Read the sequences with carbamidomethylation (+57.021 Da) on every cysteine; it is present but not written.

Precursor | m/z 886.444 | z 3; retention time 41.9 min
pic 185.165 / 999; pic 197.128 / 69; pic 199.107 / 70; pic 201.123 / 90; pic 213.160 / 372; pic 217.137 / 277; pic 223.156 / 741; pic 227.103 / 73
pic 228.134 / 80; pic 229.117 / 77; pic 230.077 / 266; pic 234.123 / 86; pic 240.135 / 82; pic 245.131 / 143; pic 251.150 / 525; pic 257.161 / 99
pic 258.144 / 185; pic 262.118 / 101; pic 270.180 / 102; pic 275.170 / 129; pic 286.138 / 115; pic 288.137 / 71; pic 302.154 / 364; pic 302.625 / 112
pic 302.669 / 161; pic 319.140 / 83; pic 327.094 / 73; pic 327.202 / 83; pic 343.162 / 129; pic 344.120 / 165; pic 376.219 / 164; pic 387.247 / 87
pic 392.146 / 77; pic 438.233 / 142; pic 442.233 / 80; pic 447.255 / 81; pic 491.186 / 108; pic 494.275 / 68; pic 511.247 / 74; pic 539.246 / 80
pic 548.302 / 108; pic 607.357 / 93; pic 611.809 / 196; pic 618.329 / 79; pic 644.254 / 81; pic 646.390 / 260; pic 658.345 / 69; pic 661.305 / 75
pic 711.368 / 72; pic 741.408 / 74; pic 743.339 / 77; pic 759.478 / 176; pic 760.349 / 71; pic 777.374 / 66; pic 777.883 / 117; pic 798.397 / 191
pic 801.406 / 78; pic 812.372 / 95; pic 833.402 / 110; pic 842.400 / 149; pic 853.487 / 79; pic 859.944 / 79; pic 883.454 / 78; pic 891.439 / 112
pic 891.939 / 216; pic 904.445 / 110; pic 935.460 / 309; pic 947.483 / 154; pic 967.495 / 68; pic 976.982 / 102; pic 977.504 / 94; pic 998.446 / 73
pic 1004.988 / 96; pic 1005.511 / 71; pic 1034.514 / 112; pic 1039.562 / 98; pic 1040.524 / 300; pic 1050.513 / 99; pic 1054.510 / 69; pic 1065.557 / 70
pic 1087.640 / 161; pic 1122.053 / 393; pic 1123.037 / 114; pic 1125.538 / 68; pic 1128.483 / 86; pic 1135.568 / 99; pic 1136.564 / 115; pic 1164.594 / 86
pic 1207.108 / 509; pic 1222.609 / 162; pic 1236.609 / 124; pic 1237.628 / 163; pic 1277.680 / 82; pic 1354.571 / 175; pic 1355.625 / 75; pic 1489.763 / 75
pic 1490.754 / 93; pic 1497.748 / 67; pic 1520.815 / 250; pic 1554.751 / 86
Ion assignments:
217.14 → a2
245.13 → b2
302.15 → b3
646.39 → y6
759.48 → y7
947.48 → y16^2
1004.99 → y17^2
1040.52 → y18^2
1087.64 → y10
1122.05 → y19^2
1207.11 → y21^2
ID: LMGLYADNERYEDSLQLGSTLLR (prob. 90%)
Modifications: none
Calculated monoisotopic mass: 2656.3167 Da
Explained intensity: 20%
Backbone bonds with an ion: 9 of 22
Organism: Echinococcus multilocularis
Measured neutral mass: 2656.310 Da
Likely interfering peptide: VINDNFGIVEGLM(+15.99)TTVHSYTATQK/3 at m/z 885.44, with b2 213.16, y2 275.17, b3 327.20, y3 376.22, b4 442.23, y4 447.26, y5 548.30, y6 711.37, y7 798.40, y8 935.46

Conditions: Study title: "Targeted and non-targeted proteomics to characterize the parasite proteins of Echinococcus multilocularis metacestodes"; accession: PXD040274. The sample was prepared from Echinococcus multilocularis. Sample details: material: metacestode vesicle tissue; method: nanoLC C18, Q Exactive, data-dependent label-free. Protein cleavage by trypsin. Fragmentation mode: HCD.